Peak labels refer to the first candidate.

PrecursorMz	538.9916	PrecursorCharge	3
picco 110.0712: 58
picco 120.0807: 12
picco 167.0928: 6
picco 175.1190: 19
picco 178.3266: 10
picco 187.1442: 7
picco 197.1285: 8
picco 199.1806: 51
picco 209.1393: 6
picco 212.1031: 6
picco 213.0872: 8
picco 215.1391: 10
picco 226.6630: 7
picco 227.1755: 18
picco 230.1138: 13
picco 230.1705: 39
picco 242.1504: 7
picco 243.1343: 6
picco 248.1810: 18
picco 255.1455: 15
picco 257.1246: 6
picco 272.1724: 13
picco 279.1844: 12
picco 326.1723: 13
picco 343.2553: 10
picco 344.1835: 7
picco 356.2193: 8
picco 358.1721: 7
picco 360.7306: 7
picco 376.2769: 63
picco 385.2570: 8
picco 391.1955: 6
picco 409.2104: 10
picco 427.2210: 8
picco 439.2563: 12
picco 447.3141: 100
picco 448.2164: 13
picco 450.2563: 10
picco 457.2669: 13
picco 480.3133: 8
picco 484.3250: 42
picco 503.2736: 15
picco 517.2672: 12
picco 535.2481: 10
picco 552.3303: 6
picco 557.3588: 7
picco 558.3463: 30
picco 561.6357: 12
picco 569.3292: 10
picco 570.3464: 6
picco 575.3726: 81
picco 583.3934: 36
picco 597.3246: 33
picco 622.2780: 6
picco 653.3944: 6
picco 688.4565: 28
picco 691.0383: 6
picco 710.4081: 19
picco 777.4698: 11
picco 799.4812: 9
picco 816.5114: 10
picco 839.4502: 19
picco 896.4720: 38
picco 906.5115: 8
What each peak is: y1 +K[TMT6plex] 376.2769; y2 +A 447.3141; y3 +Q 575.3726; y4 +L 688.4565; y5 +Q 816.5114; b2 +II 227.1755; b3 +E 356.2193; b4 +T 457.2669; b5 +L 570.3464; y3-H2O 557.3588; y3-NH3 558.3463; y5-NH3 799.4812; b4-H2O 439.2563; b6-H2O 653.3944; a2 199.1806; internal IET-H2O 326.1723; internal IET 344.1835; internal TQQ 358.1721; whole tag 230.1705
Best candidate: IIETLTQQLQAK[TMT6plex]
P(correct): 99%
Alternatives: n/a
Mods: a TMT 6/10/11-plex tag on K12; Calculated mass: 1613.9555 Da; Intensity explained: 45%; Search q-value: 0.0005; Observed mass: 1613.953 Da; Residues the ladder does not order: T6-Q7

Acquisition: In terms of species, the sample is from Homo sapiens. The study tests whether reduced nicotinamide mononucleotide (NMNH) raises NAD+ and NADH more strongly than NMN and how it affects glycolysis, the TCA cycle and cell growth. Proteomics of human cultured cells treated with NMNH or control used TMT sixplex labelling, so each run holds a mix of conditions, apparently split into HPLC fractions. Sample details: material: cultured cells. Proteins were subjected to digestion with trypsin. Instrument: Orbitrap Fusion Lumos (fragmentation by HCD).